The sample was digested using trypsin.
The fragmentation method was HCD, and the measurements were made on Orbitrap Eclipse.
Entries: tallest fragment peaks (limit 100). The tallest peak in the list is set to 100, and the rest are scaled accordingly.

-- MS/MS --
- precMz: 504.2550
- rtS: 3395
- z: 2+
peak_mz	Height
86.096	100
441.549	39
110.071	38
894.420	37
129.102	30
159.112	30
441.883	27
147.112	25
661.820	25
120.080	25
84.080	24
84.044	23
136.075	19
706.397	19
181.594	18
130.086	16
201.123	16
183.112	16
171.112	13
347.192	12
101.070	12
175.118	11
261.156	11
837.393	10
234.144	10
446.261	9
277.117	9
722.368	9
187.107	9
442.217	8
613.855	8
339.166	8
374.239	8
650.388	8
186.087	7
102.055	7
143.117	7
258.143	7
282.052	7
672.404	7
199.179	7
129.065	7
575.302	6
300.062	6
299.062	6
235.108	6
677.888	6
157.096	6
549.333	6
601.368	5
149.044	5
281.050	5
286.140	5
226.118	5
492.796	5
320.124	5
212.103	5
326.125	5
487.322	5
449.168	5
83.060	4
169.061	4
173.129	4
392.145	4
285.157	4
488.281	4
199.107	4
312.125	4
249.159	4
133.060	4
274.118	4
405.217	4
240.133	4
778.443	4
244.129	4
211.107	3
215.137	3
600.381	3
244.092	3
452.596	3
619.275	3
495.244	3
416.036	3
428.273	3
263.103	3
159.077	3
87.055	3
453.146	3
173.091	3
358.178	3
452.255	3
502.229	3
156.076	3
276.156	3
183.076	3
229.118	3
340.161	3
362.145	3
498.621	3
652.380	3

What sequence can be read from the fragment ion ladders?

Precursor m/z = 504.2550, charge = 2+, neutral mass = 1006.495 Da.

y series, read from the C-terminus, starting from water plus a proton (19.018):
y1 147.112: +128.094 = K
y2 276.156: +129.044 = E
y3 347.192: +71.036 = A
y4 446.261: +99.069 = V
y5 575.302: +129.041 = E
y6 722.368: +147.066 = F
y7 837.393: +115.025 = D
y8 894.420: +57.027 = G
Going from the last y ion to the whole peptide (MH+): 113.08 = L/I

b series, N-terminal end first, starting from the mass of a proton (1.007):
b2 171.112: +170.105 = a gap, perhaps A + V, or G + L/I
b3 286.140: +115.028 = D

Sequence matched: IGDFEVAEK (theoretical mass 1006.497 Da). The masses do not tell L from I, so that choice is not read from the ladders.

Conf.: very strong
Fragment matches: 147.112 -> y1 | 276.156 -> y2 | 347.192 -> y3 | 446.261 -> y4 | 575.302 -> y5 | 722.368 -> y6 | 837.393 -> y7 | 894.420 -> y8 | 171.112 -> b2 | 286.140 -> b3 | 129.102 -> y1-H2O | 130.086 -> y1-NH3 | 143.117 -> a2 | 258.143 -> a3 | 495.244 -> precursor-H2O²⁺ | 320.124 -> GDF internal | 392.145 -> DFE internal | 449.168 -> GDFE internal | 84.044 -> immonium E-H2O | 84.080 -> immonium K-NH3 | 86.096 -> immonium L/I | 102.055 -> immonium E | 120.080 -> immonium F